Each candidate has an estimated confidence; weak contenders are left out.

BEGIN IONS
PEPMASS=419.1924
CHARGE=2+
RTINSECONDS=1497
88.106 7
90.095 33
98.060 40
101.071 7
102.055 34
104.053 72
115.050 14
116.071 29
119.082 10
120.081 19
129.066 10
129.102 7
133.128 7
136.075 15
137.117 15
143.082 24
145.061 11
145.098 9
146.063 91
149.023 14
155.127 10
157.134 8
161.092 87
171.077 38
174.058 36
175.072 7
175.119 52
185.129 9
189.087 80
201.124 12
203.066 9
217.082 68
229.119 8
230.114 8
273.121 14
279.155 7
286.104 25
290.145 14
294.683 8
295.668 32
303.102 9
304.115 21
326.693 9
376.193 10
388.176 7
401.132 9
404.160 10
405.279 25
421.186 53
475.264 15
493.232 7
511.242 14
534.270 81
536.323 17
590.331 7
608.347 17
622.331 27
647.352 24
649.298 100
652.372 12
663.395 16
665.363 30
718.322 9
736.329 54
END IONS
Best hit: TSDLMDR
Probability correct: 99%
Modifications: none
Calculated monoisotopic mass: 836.3698 Da
Matched intensity: 47%
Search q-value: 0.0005
Neutral mass: 836.370 Da
Stretches of unproven order: none
Marked peaks: 649.298 y5, 161.092 a2, 534.270 y4, 189.087 b2, 104.053 immonium M, 736.329 y6, 421.186 y3, 175.119 y1, 171.077 b2-H2O, 286.104 b3-H2O, 304.115 b3, 290.145 y2, 273.121 y2-NH3, 201.124 int. DL-CO, 404.160 y3-NH3, 718.322 y6-H2O, 203.066 int. SD, 229.119 int. DL, 175.072 int. SD-CO

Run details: The sample was prepared from Homo sapiens. Sample conditions: strain: HAP1; material: cells; dose: 5 µM; time: 4 hours; extract: diGly (ubiquitin remnant) peptide enrichment. Protease used: trypsin. MS2 spectra: HCD, acquired on Q Exactive Plus.